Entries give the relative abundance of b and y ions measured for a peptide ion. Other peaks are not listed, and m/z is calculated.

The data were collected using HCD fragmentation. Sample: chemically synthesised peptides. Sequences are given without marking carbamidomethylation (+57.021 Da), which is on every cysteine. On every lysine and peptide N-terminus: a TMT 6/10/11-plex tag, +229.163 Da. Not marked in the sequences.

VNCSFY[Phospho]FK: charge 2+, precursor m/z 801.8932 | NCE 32
329.239 100 b1
376.276 64 y1
443.282 45 b2
457.225 1 y4²⁺
523.344 31 y2
603.312 26 b3
637.778 2 y7²⁺
690.344 21 b4
766.374 21 y3
837.413 17 b5
913.442 14 y4
1000.474 22 y5
1080.442 9 b6
1160.505 6 y6
1227.511 8 b7
1274.548 19 y7

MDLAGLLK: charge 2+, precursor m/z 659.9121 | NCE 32
361.211 25 b1
376.276 48 y1
476.238 100 b2
489.360 33 y2
589.322 34 b3
602.444 12 y3
717.380 22 b5
730.502 43 y5
830.464 35 b6
843.586 68 y6
943.548 28 b7
958.613 34 y7

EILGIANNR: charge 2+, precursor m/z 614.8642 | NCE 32
175.119 50 y1
359.213 100 b1
472.297 75 b2
585.381 50 b3
642.402 100 b4
644.347 50 y6
755.486 75 b5
757.432 50 y7
826.524 50 b6
870.516 50 y8

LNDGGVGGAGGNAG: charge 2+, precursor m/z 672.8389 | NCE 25
147.076 8 y2
261.119 11 y3
318.141 8 y4
375.162 16 y5
560.242 14 y8
572.324 14 b3
686.367 35 b5
785.435 100 b6
842.457 49 b7
899.478 35 b8
970.516 57 b9
1027.537 22 b10
1084.558 22 b11

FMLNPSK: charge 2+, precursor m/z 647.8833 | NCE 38
376.276 32 y1
377.239 68 b1
463.308 10 y2
508.279 60 b2
560.361 100 y3
621.363 34 b3
674.403 33 y4
735.406 44 b4
787.488 13 y5
832.459 1 b5
918.528 12 y6

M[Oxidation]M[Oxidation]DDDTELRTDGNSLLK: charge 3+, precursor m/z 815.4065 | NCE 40
376.276 100 y1
377.206 8 b1
489.360 59 y2
602.444 23 y3
616.862 6 y9²⁺
673.404 72 y10²⁺
689.476 24 y4
737.925 33 y11²⁺
788.449 68 y12²⁺
803.519 8 y5
845.962 29 y13²⁺
860.540 80 y6
869.322 4 b5
903.476 24 y14²⁺
960.989 10 y15²⁺
975.567 20 y7
1076.615 25 y8
1099.412 4 b7

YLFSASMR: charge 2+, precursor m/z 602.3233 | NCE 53
175.119 87 y1
306.159 10 y2
393.191 5 y3
393.234 100 b1
464.229 6 y4
506.318 74 b2
551.261 7 y5
653.386 35 b3
698.329 5 y6
740.418 16 b4
811.413 3 y7

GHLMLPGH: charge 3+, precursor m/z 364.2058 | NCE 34
155.579 2 y3²⁺
156.077 58 y1
212.629 15 b2²⁺
213.098 26 y2
269.171 17 b3²⁺
287.192 20 b1
310.151 51 y3
334.691 4 b4²⁺
423.235 9 y4
424.251 100 b2
537.335 27 b3
668.375 10 b4
781.459 2 b5